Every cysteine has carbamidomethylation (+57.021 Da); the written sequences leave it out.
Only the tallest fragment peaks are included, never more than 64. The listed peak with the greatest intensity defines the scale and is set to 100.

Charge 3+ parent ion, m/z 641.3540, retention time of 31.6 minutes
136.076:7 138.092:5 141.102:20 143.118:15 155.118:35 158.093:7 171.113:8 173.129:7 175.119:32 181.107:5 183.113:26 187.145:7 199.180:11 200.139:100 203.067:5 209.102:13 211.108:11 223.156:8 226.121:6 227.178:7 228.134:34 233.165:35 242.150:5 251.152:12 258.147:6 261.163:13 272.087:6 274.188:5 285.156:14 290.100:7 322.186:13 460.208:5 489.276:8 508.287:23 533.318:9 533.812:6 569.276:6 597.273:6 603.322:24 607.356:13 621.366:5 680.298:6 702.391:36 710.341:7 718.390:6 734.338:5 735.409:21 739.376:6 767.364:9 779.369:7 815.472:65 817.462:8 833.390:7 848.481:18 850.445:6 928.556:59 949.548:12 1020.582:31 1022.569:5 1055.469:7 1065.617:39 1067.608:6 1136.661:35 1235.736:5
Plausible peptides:
  NIGLSDSVAHLLVNSQVR 0.99
Modified residues: none
Monoisotopic mass: 1921.0381 Da
Mass error: +1.1 ppm
Cleavages seen: 12 of 17
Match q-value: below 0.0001
Order not fixed by the main ion series: N1-I2, L4-S7, S15-Q16
Assignments: 175.119 y1, 274.188 y2, 489.276 y4, 603.322 y5, 702.391 y6, 815.472 y7, 928.556 y8, 1065.617 y9, 533.318 y9++, 1136.661 y10, 1235.736 y11, 228.134 b2, 285.156 b3, 158.093 y1-NH3, 211.108 b2-NH3, 200.139 a2, 143.118 int IG-CO, 171.113 int IG, 181.107 int AH-CO, 199.180 int LL-CO, 203.067 int SD, 209.102 int AH, 223.156 int HL-CO, 227.178 int LL, 251.152 int HL, 258.147 int GLS, 272.087 int SDS-H2O, 290.100 int SDS, 322.186 int AHL

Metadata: Sample origin: Mus musculus. Sample conditions: strain: C57BL/6J; material: retina; extract: global proteome (no glycan enrichment). Protein digestion was performed with trypsin. Recorded with HCD fragmentation (instrument: LTQ Orbitrap Velos).